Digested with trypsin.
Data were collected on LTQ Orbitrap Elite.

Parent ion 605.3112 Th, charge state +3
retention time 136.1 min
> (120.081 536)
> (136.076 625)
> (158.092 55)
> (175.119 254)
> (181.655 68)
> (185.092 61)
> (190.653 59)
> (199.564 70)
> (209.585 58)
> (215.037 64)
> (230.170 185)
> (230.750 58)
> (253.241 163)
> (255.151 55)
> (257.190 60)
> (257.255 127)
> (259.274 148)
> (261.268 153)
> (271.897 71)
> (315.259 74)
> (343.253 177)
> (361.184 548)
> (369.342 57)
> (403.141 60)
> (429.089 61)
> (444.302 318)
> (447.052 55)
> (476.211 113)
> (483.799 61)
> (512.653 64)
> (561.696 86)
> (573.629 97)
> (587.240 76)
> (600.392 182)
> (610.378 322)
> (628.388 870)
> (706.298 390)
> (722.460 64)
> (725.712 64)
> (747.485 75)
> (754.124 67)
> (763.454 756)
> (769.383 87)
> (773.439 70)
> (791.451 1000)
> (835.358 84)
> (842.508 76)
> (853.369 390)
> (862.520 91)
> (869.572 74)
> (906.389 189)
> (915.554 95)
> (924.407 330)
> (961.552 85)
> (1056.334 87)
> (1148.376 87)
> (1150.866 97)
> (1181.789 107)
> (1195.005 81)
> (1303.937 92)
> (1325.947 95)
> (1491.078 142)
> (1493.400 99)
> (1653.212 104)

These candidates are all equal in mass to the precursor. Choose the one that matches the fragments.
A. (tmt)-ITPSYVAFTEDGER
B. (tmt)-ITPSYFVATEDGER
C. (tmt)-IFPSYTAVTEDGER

Answer A: (tmt)-ITPSYVAFTEDGER. Counting the matched b and y ions gives 11 for A, 8 for B and 5 for C.

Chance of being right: 98%
Fragment annotation:
| m/z | ion |
|---|---|
| 791.451 | b5 |
| 628.388 | b4 |
| 763.454 | a5 |
| 136.076 | immonium Y |
| 361.184 | y3 |
| 120.081 | immonium F |
| 853.369 | y7 |
| 706.298 | y6 |
| 924.407 | y8 |
| 610.378 | b4-H2O |
| 444.302 | b2 |
| 175.119 | y1 |
| 906.389 | y8-H2O |
| 230.170 | cleaved tag |
| 600.392 | a4 |
| 343.253 | b1 |
| 476.211 | y4 |
| 961.552 | b7 |
| 835.358 | y7-H2O |
| 587.240 | y5-H2O |
| 315.259 | a1 |
| 773.439 | b5-H2O |
| 185.092 | internal PS |
| 158.092 | y1-NH3 |